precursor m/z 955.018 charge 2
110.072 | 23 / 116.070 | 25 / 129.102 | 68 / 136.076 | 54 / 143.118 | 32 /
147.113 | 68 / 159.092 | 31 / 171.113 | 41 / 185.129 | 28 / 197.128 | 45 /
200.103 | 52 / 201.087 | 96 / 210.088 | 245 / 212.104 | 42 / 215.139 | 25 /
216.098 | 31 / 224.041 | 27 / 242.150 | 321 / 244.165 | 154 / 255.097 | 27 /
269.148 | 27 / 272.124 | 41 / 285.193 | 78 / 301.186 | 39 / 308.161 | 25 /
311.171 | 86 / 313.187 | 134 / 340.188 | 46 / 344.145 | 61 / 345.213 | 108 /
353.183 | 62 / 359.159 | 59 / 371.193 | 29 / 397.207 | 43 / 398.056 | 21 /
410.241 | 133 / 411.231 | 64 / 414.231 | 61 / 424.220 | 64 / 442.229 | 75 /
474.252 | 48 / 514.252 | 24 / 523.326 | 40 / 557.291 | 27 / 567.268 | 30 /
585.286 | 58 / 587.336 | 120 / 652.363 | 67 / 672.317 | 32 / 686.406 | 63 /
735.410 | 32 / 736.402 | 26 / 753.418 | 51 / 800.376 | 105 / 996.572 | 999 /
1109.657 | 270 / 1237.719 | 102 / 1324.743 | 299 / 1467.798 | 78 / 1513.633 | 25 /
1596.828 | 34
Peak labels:
y9: 996.572
b3: 242.150
y12: 1324.743
y10: 1109.657
y2: 244.165
b4: 313.187
internal PNVV: 410.241
y5: 587.336
y3: 345.213
b8: 800.376
y11: 1237.719
internal AE: 201.087
internal PNV: 311.171
a4: 285.193
y13: 1467.798
b5: 442.229
y1-H2O: 129.102
y1: 147.113
internal PNVVLE: 652.363
b5-H2O: 424.220
y6: 686.406
internal AEE(me): 344.145
a5: 414.231
b6: 585.286
y4: 474.252
internal PN: 212.104
internal GL: 171.113
internal PNVVL: 523.326
y14: 1596.828
internal GL-CO: 143.118
b7: 672.317
internal SQ: 216.098
internal GLAE: 371.193
internal LA: 185.129
a6: 557.291
Sequences that fit:
1) AGLAEE(me)SQIPNVVLETPK: good, 90%
Mods: methylation on E6
Share of listed intensity explained: 78%
Backbone bonds with an ion: 13 of 17
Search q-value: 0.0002
From protein: Arginine--tRNA ligase (argS, P46906)
Position in protein: 22-39
Species: Bacillus subtilis
Precursor neutral mass: 1908.021 Da

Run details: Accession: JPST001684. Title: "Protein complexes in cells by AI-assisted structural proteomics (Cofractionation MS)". The sample was taken from Bacillus subtilis subsp. subtilis str. 168. Recorded for this sample: strain: 168. Protease used: trypsin. The mass spectrometer used for acquisition was Q Exactive.